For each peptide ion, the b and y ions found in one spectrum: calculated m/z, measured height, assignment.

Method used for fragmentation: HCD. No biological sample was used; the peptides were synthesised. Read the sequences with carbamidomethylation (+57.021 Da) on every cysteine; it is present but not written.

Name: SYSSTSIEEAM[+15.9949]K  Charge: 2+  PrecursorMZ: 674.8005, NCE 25
(147.1128 17%) [y1]
(251.1026 14%) [b2]
(294.1482 9%) [y2]
(338.1347 21%) [b3]
(365.1853 14%) [y3]
(425.1667 18%) [b4]
(494.2279 26%) [y4]
(506.2368 6%) [y9++]
(526.2144 5%) [b5]
(613.2464 6%) [b6]
(623.2705 63%) [y5]
(726.3304 5%) [b7]
(736.3546 45%) [y6]
(823.3866 96%) [y7]
(924.4343 85%) [y8]
(1011.4663 100%) [y9]

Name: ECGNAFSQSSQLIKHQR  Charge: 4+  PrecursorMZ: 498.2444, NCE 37
(175.1190 61%) [y1]
(290.0805 7%) [b2]
(303.1775 34%) [y2]
(397.7534 5%) [y6++]
(440.2365 69%) [y3]
(461.1449 4%) [b4]
(505.2987 31%) [y8++]
(532.1820 50%) [b5]
(548.8147 51%) [y9++]
(568.3314 100%) [y4]
(612.8440 11%) [y10++]
(656.3600 45%) [y11++]
(681.4155 73%) [y5]
(794.4995 40%) [y6]
(922.5581 14%) [y7]
(1009.5901 15%) [y8]
(1096.6222 24%) [y9]

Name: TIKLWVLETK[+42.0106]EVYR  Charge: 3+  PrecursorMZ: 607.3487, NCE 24
(175.1190 18%) [y1]
(215.1390 18%) [b2]
(338.1823 41%) [y2]
(343.2340 3%) [b3]
(368.7030 17%) [y5++]
(371.2365 13%) [b6++]
(419.2269 52%) [y6++]
(427.7786 10%) [b7++]
(437.2507 34%) [y3]
(456.3181 4%) [b4]
(483.7482 8%) [y7++]
(492.2999 13%) [b8++]
(540.2902 27%) [y8++]
(542.8237 12%) [b9++]
(566.2933 87%) [y4]
(589.8244 4%) [y9++]
(627.8765 4%) [b10++]
(642.3973 28%) [b5]
(682.8641 4%) [y10++]
(692.3978 4%) [b11++]
(736.3988 55%) [y5]
(741.4658 98%) [b6]
(803.4536 38%) [y12++]
(837.4465 100%) [y6]
(854.5499 38%) [b7]
(966.4891 90%) [y7]
(983.5924 22%) [b8]
(1079.5731 23%) [y8]
(1084.6401 5%) [b9]

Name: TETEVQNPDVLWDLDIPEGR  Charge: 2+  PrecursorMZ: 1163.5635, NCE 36
(175.1190 9%) [y1]
(231.0975 51%) [b2]
(232.1404 33%) [y2]
(332.1452 13%) [b3]
(361.1830 1%) [y3]
(458.2358 83%) [y4]
(461.1878 15%) [b4]
(560.2562 8%) [b5]
(571.3198 100%) [y5]
(686.3468 11%) [y6]
(688.3148 1%) [b6]
(799.4308 35%) [y7]
(914.4578 15%) [y8]
(1100.5371 21%) [y9]
(1213.6212 23%) [y10]
(1312.6896 17%) [y11]
(1427.7166 7%) [y12]
(1524.7693 44%) [y13]
(1638.8123 12%) [y14]
(1766.8708 2%) [y15]

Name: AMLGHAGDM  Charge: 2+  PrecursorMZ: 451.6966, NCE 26
(150.0583 12%) [y1]
(203.0849 27%) [b2]
(265.0853 2%) [y2]
(316.1689 2%) [b3]
(350.6578 7%) [y7++]
(393.1439 1%) [y4]
(416.1780 9%) [y8++]
(510.2493 2%) [b5]
(530.2028 8%) [y5]
(581.2864 1%) [b6]
(587.2242 29%) [y6]
(638.3079 2%) [b7]
(700.3083 100%) [y7]
(753.3348 14%) [b8]
(831.3488 9%) [y8]

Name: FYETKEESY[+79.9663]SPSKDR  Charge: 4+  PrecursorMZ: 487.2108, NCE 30
(175.1190 37%) [y1]
(290.1459 6%) [y2]
(301.6665 36%) [y5++]
(311.1390 6%) [b2]
(345.1825 25%) [y6++]
(418.2408 5%) [y3]
(466.6973 5%) [y7++]
(469.2047 27%) [y11+++]
(502.8872 42%) [y12+++]
(505.2729 24%) [y4]
(510.2133 41%) [y8++]
(545.9014 33%) [y13+++]
(574.7346 14%) [y9++]
(600.2559 100%) [y14+++]
(602.3256 58%) [y5]
(639.2559 32%) [y10++]
(689.3577 29%) [y6]
(703.3034 31%) [y11++]
(753.8272 47%) [y12++]
(818.3485 6%) [y13++]
(1019.4194 14%) [y8]
(1277.5045 4%) [y10]

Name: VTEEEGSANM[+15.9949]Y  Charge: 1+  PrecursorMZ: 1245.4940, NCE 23
(329.1166 11%) [y2]
(443.1595 37%) [y3]
(459.2086 3%) [b4]
(514.1966 20%) [y4]
(588.2512 9%) [b5]
(601.2286 33%) [y5]
(645.2726 9%) [b6]
(658.2501 84%) [y6]
(732.3046 25%) [b7]
(787.2927 47%) [y7]
(803.3417 67%) [b8]
(916.3353 30%) [y8]
(917.3847 55%) [b9]
(1045.3779 26%) [y9]
(1064.4200 100%) [b10]
(1146.4255 9%) [y10]

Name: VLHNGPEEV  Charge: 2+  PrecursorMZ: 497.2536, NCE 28
(118.0863 51%) [y1]
(213.1598 3%) [b2]
(247.1288 12%) [y2]
(309.6715 4%) [b6++]
(350.2187 20%) [b3]
(374.1928 17%) [b7++]
(376.1714 1%) [y3]
(438.7141 34%) [b8++]
(464.2616 15%) [b4]
(473.2242 4%) [y4]
(521.2831 25%) [b5]
(530.2457 2%) [y5]
(618.3358 5%) [b6]
(644.2886 2%) [y6]
(747.3784 95%) [b7]
(781.3475 8%) [y7]
(876.4210 100%) [b8]
(894.4316 6%) [y8]